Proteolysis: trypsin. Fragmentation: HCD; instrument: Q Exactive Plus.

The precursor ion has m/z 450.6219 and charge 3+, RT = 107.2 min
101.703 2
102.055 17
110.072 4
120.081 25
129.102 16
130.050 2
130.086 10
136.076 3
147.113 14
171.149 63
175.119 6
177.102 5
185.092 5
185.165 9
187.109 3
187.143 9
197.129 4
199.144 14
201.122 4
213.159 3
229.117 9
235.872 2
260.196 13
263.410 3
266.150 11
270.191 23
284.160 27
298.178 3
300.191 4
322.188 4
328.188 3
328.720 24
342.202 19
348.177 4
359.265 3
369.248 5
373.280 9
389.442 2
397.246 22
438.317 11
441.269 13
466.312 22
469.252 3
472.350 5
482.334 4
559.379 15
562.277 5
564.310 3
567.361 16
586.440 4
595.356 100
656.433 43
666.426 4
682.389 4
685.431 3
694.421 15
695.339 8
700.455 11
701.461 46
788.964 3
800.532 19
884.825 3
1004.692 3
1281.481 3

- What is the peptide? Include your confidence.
  RLPVEVPSVILK
Confidence: secure

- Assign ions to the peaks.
  b5 595.356, y6 656.433, internal VPS 284.160, y6^2+ 328.720, b2 270.191, b4 466.312, internal PSVI 397.246, Imm-E 102.055, a5 567.361, y1-18 129.102, y5 559.379, b6 694.421, y1 147.113, y2 260.196, internal VPS-18 266.150, a4 438.317, y1-17 130.086, y3 373.280, internal VE 229.117, y3^2+ 187.143, internal VI-28 185.165, b3-18^2+ 175.119, y4 472.350, y7-18^2+ 369.248, internal PS 185.092, a6 666.426, internal SVI 300.191, internal PV 197.129, internal VE-28 201.122, internal VI 213.159, b5^2+ 298.178, internal VEV 328.188, internal SV 187.109

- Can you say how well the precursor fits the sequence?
  Using the theoretical m/z of 450.6220, one obtains an error of -0.3 ppm.